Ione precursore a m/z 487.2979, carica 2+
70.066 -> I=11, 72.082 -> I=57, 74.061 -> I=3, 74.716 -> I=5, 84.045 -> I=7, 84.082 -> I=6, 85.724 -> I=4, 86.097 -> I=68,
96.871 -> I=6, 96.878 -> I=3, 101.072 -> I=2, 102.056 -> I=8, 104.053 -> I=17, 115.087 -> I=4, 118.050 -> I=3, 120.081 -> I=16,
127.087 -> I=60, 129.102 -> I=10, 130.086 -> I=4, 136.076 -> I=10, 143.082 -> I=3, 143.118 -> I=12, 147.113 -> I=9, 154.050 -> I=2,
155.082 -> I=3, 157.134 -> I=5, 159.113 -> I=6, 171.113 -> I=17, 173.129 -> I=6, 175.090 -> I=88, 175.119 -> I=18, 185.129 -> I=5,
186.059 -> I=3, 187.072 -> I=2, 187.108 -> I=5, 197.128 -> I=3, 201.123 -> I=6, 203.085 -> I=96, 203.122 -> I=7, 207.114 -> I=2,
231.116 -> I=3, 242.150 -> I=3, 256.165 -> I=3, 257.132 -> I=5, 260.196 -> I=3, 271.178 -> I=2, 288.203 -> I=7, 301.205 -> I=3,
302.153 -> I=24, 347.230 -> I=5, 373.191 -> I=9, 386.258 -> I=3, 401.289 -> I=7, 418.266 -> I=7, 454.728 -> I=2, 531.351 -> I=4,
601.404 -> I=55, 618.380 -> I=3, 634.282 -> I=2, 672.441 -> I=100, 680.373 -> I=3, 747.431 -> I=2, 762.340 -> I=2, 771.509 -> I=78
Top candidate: AMVALSLLR (very high, 99%)
PTMs: none | Molecular formula: C43H80N12O11S | Calculated mass: 972.5790 Da | Cleavages seen: 6 of 8 | Termini: one end was not made by the enzyme | Order taken from the database: A1-M2, L5-S6
What each peak is: 175.119 [y_1]; 288.203 [y_2]; 401.289 [y_3]; 601.404 [y_5]; 301.205 [y_5^2+]; 672.441 [y_6]; 771.509 [y_7]; 386.258 [y_7^2+]; 203.085 [b_2]; 302.153 [b_3]; 373.191 [b_4]; 271.178 [y_2-NH3]; 175.090 [a_2]; 143.118 [int VA-CO]; 157.134 [int AL-CO]; 171.113 [int VA]; 173.129 [int LS-CO]; 185.129 [int AL]; 201.123 [int LS]; 203.122 [int MV-CO]; 231.116 [int MV]; 72.082 [imm V]; 86.097 [imm L/I]; 104.053 [imm M]

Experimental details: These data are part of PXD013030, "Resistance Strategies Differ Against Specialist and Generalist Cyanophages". The sample: organism: Synechococcus; treatment: cyanophage infection. The digest was prepared with trypsin. Acquired on Q Exactive with HCD.